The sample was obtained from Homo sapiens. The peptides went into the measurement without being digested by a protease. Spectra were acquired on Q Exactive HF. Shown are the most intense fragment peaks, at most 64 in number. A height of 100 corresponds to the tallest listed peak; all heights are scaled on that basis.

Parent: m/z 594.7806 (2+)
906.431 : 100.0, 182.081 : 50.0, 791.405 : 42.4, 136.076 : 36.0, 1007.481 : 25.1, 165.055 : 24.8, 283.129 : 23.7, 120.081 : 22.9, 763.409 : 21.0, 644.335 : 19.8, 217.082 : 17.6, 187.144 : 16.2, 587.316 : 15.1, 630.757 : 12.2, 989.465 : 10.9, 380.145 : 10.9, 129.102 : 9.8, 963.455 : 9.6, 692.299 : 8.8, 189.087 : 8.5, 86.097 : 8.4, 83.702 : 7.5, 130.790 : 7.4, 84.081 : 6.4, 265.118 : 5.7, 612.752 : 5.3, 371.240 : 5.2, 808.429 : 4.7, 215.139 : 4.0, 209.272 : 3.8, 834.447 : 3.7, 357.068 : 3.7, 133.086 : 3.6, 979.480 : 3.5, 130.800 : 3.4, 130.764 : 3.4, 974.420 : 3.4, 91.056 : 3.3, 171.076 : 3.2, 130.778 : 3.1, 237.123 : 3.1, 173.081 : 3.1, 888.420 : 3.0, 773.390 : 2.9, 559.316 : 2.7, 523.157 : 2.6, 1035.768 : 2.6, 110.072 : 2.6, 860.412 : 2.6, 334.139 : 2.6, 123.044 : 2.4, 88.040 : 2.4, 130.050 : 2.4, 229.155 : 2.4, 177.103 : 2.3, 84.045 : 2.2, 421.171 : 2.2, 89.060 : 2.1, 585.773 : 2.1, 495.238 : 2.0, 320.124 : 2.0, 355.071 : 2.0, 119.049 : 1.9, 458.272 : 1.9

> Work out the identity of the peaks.
182.081 y1 +Y | 283.129 y2 +T | 974.420 y8 | 215.139 b2 +TL | 371.240 b3 +R | 458.272 b4 +S | 587.316 b5 +E | 644.335 b6 +G | 791.405 b7 +F | 906.431 b8 +D | 1007.481 b9 +T | 265.118 y2-H2O | 380.145 y3-H2O | 773.390 b7-H2O | 888.420 b8-H2O | 989.465 b9-H2O | 495.238 b9-H2O^2+ | 187.144 a2 | 559.316 a5 | 763.409 a7 | 979.480 a9 | 585.773 parent-H2O^2+ | 189.087 int SE-CO | 217.082 int SE | 320.124 int GFD | 334.139 int EGF | 421.171 int SEGF | 84.045 imm E-H2O | 86.097 imm L/I | 88.040 imm D | 120.081 imm F | 136.076 imm Y

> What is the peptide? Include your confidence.
1) TLRSEGFDTY 99%

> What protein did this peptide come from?
Proliferating cell nuclear antigen (PCNA, P12004), residues 51 to 60.

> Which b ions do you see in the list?
b2, b3, b4, b5, b6, b7, b8 and b9.

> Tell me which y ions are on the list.
y1, y2 and y8.